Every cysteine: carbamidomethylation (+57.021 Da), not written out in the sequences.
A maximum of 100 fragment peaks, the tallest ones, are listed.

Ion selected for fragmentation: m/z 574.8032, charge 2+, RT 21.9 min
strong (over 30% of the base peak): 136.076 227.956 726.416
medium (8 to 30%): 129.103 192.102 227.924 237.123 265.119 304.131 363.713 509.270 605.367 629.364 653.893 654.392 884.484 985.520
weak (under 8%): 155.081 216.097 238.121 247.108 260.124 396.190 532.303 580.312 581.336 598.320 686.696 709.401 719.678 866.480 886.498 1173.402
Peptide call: YTGTPPSNLAK
Posterior probability: 0.99
Theoretical neutral mass: 1147.5873 Da; Explained intensity: 66%; Cleavages seen: 5 of 10; Observed mass: 1147.592 Da; Order taken from the database: G3-T4, S7-K11
Ion assignments: y1-H2O+ 129.103; imm(Y) 136.076; a2+ 237.123; b2-H2O+ 247.108; internal TGT 260.124; b2+ 265.119; b3-H2O+ 304.131; y7++ 363.713; internal PPSN 396.190; internal PPSNL 509.270; y5+ 532.303; internal PPSNLA 580.312; y6+ 629.364; y7-NH3+ 709.401; y7+ 726.416; y9-H2O+ 866.480; y9+ 884.484; y10+ 985.520

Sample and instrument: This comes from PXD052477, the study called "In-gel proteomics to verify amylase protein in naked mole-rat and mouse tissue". The study covers Mus musculus and Heterocephalus glaber. The sample: extract: in-gel tryptic digest. Peptides were generated by digestion with trypsin. The mass spectrometer used was Orbitrap Exploris 480, with HCD as the fragmentation method.